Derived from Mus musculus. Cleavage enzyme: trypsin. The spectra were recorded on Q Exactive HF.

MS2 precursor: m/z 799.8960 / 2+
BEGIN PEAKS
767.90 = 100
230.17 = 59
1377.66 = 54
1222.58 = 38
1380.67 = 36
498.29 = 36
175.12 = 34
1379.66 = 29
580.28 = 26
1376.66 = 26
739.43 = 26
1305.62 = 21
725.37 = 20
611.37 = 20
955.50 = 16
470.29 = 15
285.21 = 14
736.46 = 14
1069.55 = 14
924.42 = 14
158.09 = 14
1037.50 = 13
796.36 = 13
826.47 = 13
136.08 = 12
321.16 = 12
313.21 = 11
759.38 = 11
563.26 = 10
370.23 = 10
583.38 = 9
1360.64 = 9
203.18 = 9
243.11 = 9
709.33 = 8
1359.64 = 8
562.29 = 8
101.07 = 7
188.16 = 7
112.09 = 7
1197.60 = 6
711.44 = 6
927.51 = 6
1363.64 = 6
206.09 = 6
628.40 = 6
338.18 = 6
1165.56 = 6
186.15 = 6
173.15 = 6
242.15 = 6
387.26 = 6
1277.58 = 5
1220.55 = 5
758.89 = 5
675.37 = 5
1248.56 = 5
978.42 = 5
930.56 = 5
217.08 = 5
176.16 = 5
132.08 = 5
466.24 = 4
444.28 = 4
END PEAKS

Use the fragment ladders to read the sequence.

The precursor sits at m/z 799.8960 with charge 2+, so the neutral mass is 1597.777 Da.

y ions in order from the C-terminus, measured from water plus a proton (19.018):
y1 175.12: +156.10 = R
y2 338.18: +163.06 = Y
y3 466.24: +128.06 = Q
y4 580.28: +114.04 = N
y5 709.33: +129.05 = E
y6 796.36: +87.03 = S
y7 924.42: +128.06 = Q
y8 1037.50: +113.08 = L/I
y9 1165.56: +128.06 = Q
y10 1222.58: +57.02 = G
Difference between MH+ and the last y ion: 376.20 = M(+15.99) with the terminal +229.16

Start at 1.007 (a proton) and follow the b series from the N-terminus:
b(n) 562.29: +561.28 = a stretch of undetermined residues
b(n) 675.37: +113.08 = L/I

The peptide in the match is [TMT6plex]-M[Oxidation]GQLQSENQYR, at 1597.772 Da by calculation. Note that the steps do not separate L from I.

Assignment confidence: 99%
Peak annotations:
* 101.07 = imm. Q
* 112.09 = imm. R-NH3
* 136.08 = imm. Y
* 158.09 = y(1)-NH3
* 175.12 = y(1)
* 230.17 = tag ion
* 321.16 = y(2)-NH3
* 338.18 = y(2)
* 370.23 = b(2)-CH4SO
* 466.24 = y(3)
* 498.29 = b(3)-CH4SO
* 562.29 = b(3)
* 563.26 = y(4)-NH3
* 580.28 = y(4)
* 611.37 = b(4)-CH4SO
* 675.37 = b(4)
* 709.33 = y(5)
* 739.43 = b(5)-CH4SO
* 767.90 = precursor-CH4SO++
* 796.36 = y(6)
* 826.47 = b(6)-CH4SO
* 924.42 = y(7)
* 955.50 = b(7)-CH4SO
* 1037.50 = y(8)
* 1069.55 = b(8)-CH4SO
* 1165.56 = y(9)
* 1197.60 = b(9)-CH4SO
* 1222.58 = y(10)